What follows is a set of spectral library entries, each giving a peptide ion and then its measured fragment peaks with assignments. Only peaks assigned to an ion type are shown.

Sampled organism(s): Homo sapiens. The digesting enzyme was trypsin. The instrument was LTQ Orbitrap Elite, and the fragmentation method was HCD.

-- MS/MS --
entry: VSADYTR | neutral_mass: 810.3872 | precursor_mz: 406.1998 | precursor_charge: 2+
Ion m/z	int	Annotation
131.08	53	int. SA-CO
136.08	127	immonium Y
158.09	18	y1-NH3
159.08	36	int. SA
159.11	169	a2
169.10	57	b2-H2O
175.12	98	y1
187.11	119	b2
240.13	21	b3-H2O
259.14	55	y2-NH3
274.10	29	int. SAD
276.17	22	y2
279.10	12	int. DY
422.20	25	y3-NH3
439.23	189	y3
537.23	12	y4-NH3
554.26	192	y4
625.29	453	y5
694.32	70	y6-H2O
695.30	18	y6-NH3
712.33	1000	y6
Probability correct: 99%

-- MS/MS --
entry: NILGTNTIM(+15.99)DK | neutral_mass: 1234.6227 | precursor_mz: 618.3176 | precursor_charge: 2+
Ion m/z	int	Annotation
200.14	1000	a2
228.13	345	b2
262.14	23	y2
341.22	51	b3
345.18	22	y3-CH4SO
374.17	29	int. GTNT
409.17	116	y3
522.26	46	y4
623.31	45	y5
673.35	23	y6-CH4SO
737.35	39	y6
774.40	25	y7-CH4SO
831.42	173	y8-CH4SO
838.40	44	y7
877.41	32	y8-H2O
895.42	311	y8
944.50	204	y9-CH4SO
990.49	35	y9-H2O
1008.50	277	y9
Probability correct: 99%

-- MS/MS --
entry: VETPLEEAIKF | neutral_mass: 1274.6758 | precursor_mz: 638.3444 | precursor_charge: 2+
Ion m/z	int	Annotation
102.06	61	immonium E
120.08	60	immonium F
166.09	53	y1
171.11	46	int. TP-CO
181.10	26	int. TP-H2O
183.15	111	int. PL-CO
199.11	37	int. TP
201.09	24	int. EA
201.12	698	a2
203.10	34	int. ET-CO
211.14	84	int. PL
213.09	42	int. ET-H2O
229.12	1000	b2
231.10	68	int. ET
242.19	42	int. IK
277.16	36	y2-NH3
294.18	280	y2
312.19	34	int. TPL
330.13	78	int. EEA
330.17	122	b3
340.19	135	int. PLE
372.18	32	int. LEE
407.27	34	y3
441.23	57	int. ETPL
443.22	102	int. LEEA
469.23	142	int. PLEE
473.77	233	y8(2+)
478.30	63	y4
524.29	83	y9(2+)
540.27	379	int. PLEEA
607.34	79	y5
653.35	175	int. PLEEAI
736.39	194	y6
849.48	137	y7
851.42	52	b8-H2O
946.53	518	y8
1047.57	274	y9
1176.62	93	y10
Probability correct: 99%